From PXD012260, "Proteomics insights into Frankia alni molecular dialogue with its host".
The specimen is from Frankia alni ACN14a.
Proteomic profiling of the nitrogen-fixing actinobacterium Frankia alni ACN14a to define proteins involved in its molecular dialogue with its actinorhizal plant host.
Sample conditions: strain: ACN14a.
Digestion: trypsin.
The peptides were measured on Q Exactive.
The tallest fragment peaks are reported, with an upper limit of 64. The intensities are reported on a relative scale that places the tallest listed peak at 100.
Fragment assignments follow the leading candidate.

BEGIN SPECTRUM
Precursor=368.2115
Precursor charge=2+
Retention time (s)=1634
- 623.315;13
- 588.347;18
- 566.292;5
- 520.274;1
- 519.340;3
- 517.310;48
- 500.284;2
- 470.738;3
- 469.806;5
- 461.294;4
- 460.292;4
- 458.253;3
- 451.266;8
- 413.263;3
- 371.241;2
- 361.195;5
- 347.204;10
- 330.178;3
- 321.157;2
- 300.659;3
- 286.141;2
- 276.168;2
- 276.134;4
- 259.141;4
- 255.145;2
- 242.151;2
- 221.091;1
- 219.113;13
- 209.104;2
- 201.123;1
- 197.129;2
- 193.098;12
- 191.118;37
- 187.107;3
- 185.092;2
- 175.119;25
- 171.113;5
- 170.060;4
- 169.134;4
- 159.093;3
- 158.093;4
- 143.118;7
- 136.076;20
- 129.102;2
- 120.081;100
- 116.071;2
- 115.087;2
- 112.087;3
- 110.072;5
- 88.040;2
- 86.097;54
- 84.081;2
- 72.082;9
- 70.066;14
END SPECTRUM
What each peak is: y1 (175.119), y2 (276.168), y3 (347.204), y4 (460.292), y5 (517.310), y6 (588.347), b2 (219.113), b3 (276.134), y1-NH3 (158.093), y2-NH3 (259.141), y3-NH3 (330.178), y5-NH3 (500.284), a2 (191.118), internal GL-CO (143.118), internal GL (171.113), internal AGL (242.151), immonium L/I (86.097), immonium R-NH3 (112.087), immonium F (120.081)
Best hit: FAGLATR (99%)
Modified residues: none | Chemical formula: C33H54N10O9 | Monoisotopic mass: 734.4075 Da | Precursor error: +1.3 ppm | Share of listed intensity explained: 69% | Backbone bonds with an ion: 6 of 6